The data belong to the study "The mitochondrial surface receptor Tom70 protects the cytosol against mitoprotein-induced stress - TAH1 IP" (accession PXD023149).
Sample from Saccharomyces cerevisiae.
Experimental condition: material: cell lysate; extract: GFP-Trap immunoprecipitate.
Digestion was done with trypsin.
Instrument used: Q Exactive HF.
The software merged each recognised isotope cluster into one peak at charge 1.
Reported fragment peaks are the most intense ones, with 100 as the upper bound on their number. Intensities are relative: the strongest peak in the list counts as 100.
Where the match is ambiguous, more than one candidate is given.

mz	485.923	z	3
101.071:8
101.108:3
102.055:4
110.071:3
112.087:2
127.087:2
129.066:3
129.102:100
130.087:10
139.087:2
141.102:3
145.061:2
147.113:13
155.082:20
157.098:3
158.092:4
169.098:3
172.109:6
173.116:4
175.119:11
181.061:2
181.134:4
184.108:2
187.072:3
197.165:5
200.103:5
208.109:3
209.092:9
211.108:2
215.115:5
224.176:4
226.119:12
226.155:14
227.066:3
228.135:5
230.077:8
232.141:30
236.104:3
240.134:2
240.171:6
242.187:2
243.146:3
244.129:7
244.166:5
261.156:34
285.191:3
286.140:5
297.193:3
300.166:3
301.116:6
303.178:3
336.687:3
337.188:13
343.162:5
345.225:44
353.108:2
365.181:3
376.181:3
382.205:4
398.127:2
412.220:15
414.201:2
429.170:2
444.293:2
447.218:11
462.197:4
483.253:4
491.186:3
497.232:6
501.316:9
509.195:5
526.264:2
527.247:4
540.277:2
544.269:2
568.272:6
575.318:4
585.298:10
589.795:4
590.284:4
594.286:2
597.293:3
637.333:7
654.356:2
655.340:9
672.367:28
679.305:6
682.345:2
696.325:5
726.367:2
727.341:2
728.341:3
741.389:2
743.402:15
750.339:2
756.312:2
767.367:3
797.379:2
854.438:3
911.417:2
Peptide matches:
1. (+43.01)-KLNDAQAPKADNK [0.90]
Modifications: carbamylation on the N-terminus | Intensity explained: 48% | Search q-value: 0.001 | Species: Staphylococcus aureus | Order not fixed by the main ion series: N3-A5
Interpreted peaks: 101.071: immonium Q, 101.108: immonium K, 129.102: y(1)-H2O, 130.087: y(1)-NH3, 147.113: y(1), 172.109: b(1), 243.146: y(2)-H2O, 244.129: y(2)-NH3, 261.156: y(2), 285.191: b(2), 297.193: int. APK, 301.116: int. NDA, 336.687: y(6)++, 343.162: int. LND, 376.181: y(3), 382.205: b(3)-NH3, 412.220: int. PKAD, 414.201: int. LNDA, 429.170: int. NDAQ, 447.218: y(4), 497.232: b(4)-NH3, 526.264: int. PKADN, 568.272: b(5)-NH3, 575.318: y(5), 585.298: b(5), 589.795: b(11)-NH3++, 654.356: y(6)-H2O, 672.367: y(6), 696.325: b(6)-NH3, 726.367: y(7)-NH3, 743.402: y(7), 767.367: b(7)-NH3, 854.438: y(8)-NH3